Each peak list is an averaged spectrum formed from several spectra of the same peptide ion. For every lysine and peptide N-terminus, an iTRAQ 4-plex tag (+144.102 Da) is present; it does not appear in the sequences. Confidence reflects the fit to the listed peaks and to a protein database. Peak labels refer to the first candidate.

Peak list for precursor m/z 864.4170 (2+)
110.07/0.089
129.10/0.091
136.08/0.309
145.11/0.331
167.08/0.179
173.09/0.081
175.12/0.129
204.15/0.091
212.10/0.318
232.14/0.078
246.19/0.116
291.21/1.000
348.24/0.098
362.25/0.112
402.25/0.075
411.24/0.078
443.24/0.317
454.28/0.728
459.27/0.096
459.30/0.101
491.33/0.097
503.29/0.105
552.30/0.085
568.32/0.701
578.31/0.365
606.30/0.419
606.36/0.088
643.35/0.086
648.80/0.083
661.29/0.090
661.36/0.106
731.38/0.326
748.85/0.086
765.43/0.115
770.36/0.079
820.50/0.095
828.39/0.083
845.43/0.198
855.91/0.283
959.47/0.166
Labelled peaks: 291.21 -> y1 +K | 454.28 -> y2 +Y | 568.32 -> y3 +N | 731.38 -> y4 +Y | 845.43 -> y5 +N | 959.47 -> y6 +N | 748.85 -> y10++ | 232.14 -> b1 +S | 443.24 -> b3 +PN | 606.30 -> b4 +Y | 828.39 -> y5-NH3 | 204.15 -> a1 | 578.31 -> a4 | 855.91 -> prec-NH3++ | 212.10 -> internal PN | 136.08 -> immonium Y | 145.11 -> whole tag
Candidates:
- SPNYYNNYNYK (almost certain, 99%)
Mods: only the fixed ones
Explained intensity: 72%
Order not shown by the fragments: P2-N3

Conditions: Taxon: Plasmodium falciparum. Fragmentation was carried out by HCD.